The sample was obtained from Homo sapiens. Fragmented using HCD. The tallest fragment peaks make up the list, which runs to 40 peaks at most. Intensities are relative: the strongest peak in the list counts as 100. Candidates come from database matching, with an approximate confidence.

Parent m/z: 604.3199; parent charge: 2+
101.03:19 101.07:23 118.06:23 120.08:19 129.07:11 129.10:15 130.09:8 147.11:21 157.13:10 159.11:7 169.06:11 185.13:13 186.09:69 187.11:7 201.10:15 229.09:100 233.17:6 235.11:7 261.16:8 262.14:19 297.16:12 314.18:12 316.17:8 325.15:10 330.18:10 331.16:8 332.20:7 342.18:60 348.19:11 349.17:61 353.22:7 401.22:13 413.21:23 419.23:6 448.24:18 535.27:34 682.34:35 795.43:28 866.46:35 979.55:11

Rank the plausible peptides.
[Carbamyl]-GQLALFSVSDK - 99%

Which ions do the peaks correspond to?
b(2) = 229.09; y(3) = 349.17; b(3) = 342.18; y(6) = 682.34; y(8) = 866.46; y(5) = 535.27; y(7) = 795.43; b(4) = 413.21; imm(Q) = 101.07; y(1) = 147.11; b(1) = 101.03; y(2) = 262.14; imm(F) = 120.08; y(4) = 448.24; y(1)-H2O = 129.10; a(2) = 201.10; internal LA = 185.13; a(3) = 314.18; y(9) = 979.55; internal LFS = 348.19; internal LA-CO = 157.13; internal LFS-H2O = 330.18; b(3)-NH3 = 325.15; internal LF = 261.16; y(1)-NH3 = 130.09; y(3)-H2O = 331.16; internal ALF = 332.20; internal SV-CO = 159.11; internal FS = 235.11; internal SV = 187.11; internal LF-CO = 233.17; internal ALFS = 419.23

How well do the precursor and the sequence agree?
A theoretical m/z of 604.3195 puts the error at +0.7 ppm.